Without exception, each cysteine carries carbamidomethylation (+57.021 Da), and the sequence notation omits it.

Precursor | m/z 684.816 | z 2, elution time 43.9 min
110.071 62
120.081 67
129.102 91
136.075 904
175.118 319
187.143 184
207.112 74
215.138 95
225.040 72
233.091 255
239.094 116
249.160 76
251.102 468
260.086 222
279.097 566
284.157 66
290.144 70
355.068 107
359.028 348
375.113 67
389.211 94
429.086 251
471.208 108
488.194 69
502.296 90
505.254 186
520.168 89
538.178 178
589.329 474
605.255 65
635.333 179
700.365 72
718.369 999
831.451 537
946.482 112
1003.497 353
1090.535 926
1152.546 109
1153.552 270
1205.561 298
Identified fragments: {"y1 +R": 175.118, "y2 +D": 290.144, "y3 +V": 389.211, "y4 +L": 502.296, "y5 +S": 589.329, "y6 +E": 718.369, "y7 +I": 831.451, "y8 +D": 946.482, "y9 +G": 1003.497, "y10 +S": 1090.535, "y11 +D": 1205.561, "b2 +YD": 279.097, "b5 +SGD": 538.178, "y6-18": 700.365, "b5-18": 520.168, "a2": 251.102, "int. DSG": 260.086, "int. DSGD": 375.113, "imm. Y": 136.075}
Leading candidate: YDSGDIESLVDR
Probability correct: 99%
PTMs: none
Theoretical neutral mass: 1367.6205 Da
Matched intensity: 71%
Bond coverage: 11 of 11

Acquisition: Biological source: Homo sapiens. Precursors were fragmented using HCD.